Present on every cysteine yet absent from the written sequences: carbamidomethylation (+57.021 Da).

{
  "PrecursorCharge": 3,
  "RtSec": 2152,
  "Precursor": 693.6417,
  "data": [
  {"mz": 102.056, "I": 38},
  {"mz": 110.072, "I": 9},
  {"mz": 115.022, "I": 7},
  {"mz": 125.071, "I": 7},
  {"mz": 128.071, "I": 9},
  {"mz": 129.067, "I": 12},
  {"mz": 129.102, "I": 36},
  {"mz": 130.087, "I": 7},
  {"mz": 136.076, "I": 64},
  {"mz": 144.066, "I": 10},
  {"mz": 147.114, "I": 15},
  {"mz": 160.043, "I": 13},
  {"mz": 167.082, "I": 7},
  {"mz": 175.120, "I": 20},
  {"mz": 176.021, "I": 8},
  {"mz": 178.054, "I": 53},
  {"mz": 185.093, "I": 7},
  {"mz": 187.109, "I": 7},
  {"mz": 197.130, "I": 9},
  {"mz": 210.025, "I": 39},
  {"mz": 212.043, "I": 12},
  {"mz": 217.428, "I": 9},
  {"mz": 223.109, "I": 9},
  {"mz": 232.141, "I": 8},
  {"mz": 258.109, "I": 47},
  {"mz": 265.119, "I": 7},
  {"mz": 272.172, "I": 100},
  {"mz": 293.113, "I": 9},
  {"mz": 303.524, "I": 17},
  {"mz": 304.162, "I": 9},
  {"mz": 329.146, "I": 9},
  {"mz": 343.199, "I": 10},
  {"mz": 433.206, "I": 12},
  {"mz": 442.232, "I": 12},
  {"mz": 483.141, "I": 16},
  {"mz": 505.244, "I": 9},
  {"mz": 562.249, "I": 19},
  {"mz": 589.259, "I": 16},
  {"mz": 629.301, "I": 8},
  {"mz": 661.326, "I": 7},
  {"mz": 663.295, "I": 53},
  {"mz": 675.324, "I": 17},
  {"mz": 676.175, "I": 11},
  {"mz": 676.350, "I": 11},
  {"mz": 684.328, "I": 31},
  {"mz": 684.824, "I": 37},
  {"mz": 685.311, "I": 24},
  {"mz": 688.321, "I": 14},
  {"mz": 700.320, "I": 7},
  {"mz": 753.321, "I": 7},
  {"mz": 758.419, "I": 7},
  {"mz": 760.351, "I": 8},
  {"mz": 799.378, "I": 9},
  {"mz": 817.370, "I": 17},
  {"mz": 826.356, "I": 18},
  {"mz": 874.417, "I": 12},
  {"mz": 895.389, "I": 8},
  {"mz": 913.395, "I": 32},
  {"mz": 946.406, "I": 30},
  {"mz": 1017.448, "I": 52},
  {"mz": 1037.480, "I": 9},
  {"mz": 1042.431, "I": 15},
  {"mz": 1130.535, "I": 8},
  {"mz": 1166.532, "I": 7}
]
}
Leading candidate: LKEGTESEYESYTEEER
Conf.: confident
Mods: none | Chemical formula: C87H131N21O38 | Monoisotopic mass: 2077.8964 Da | Intensity explained: 27% | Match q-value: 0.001 | From protein: Chaperone protein HtpG (htpG, A0ABT6TJ15) | Observed mass: 2077.903 Da | Stretches of unproven order: L1-E8
Labelled peaks: y1 +R (175.120), y2 +E (304.162), y3 +E (433.206), y4 +E (562.249), y5 +T (663.295), y6 +Y (826.356), y7 +S (913.395), y8 +E (1042.431), b8 (874.417), b9 +Y (1037.480), b10 +E (1166.532), y7-18 (895.389), imm E (102.056), imm Y (136.076)

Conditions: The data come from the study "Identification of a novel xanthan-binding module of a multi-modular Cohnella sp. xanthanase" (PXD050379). The analysed material came from Cohnella sp. The protein sample was treated with trypsin for digestion. Spectra from Q Exactive HF, fragmentation method HCD.